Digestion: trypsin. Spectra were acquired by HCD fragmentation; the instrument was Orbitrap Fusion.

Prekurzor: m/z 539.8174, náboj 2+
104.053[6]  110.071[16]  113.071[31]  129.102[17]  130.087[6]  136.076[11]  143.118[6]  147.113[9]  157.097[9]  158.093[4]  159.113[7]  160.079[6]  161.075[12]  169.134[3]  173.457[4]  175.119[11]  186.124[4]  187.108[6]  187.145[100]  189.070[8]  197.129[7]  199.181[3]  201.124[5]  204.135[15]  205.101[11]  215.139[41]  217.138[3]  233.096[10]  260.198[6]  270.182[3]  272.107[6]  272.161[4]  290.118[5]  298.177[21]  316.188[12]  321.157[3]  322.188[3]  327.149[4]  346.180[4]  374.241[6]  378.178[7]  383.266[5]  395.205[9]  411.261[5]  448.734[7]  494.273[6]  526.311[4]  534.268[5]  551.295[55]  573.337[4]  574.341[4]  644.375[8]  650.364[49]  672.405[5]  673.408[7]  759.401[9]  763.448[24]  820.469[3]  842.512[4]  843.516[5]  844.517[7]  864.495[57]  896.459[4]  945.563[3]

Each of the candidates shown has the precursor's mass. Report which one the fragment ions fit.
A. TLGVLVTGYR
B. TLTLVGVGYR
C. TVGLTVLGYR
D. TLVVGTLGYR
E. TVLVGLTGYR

Final answer: B, TLTLVGVGYR.

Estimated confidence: 99%
Peak identities: 129.102 (internal VG-CO), 136.076 (immonium Y), 157.097 (internal VG), 158.093 (y1-NH3), 175.119 (y1), 187.145 (a2), 197.129 (b2-H2O), 215.139 (b2), 270.182 (internal LVG), 298.177 (b3-H2O), 316.188 (b3), 321.157 (y2-NH3), 378.178 (y3-NH3), 395.205 (y3), 411.261 (b4-H2O), 494.273 (y4), 534.268 (y5-NH3), 551.295 (y5), 650.364 (y6), 763.448 (y7), 864.495 (y8)